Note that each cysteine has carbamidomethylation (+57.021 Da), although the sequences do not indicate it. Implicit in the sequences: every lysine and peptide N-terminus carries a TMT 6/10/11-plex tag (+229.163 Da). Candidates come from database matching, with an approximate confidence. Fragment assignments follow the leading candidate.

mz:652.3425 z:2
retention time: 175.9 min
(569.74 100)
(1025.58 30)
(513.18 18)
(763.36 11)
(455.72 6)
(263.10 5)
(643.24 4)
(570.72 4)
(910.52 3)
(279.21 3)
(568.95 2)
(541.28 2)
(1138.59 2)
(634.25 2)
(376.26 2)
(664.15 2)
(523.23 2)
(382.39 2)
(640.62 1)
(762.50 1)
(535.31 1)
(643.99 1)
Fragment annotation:
| m/z | ion |
|---|---|
| 1025.58 | b7 |
| 763.36 | b5 |
| 643.24 | precursor-H2O^2 |
| 910.52 | b6 |
| 279.21 | y2 |
| 541.28 | y4 |
| 1138.59 | b8 |
| 376.26 | y3-H2O |
| 523.23 | y4-H2O |
| 535.31 | b3 |
Candidate peptides:
  AAYEVFDLF (almost certain)
Formula: C61[13C]4H91N10[15N]O17
Calculated monoisotopic mass: 1302.6699 Da
Precursor error: +0.4 ppm
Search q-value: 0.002
Species: Paratrimastix pyriformis
Measured neutral mass: 1302.670 Da
Order not shown by the fragments: A1-Y3, E4-V5

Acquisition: organism=Paratrimastix pyriformis. Experimental condition: material: cells; tmt channels: differential centrifugation subcellular fractions (LOPIT). Protease: trypsin. Spectra from Orbitrap Fusion, fragmentation method CID. Expect fragment mass errors of up to 0.5 m/z.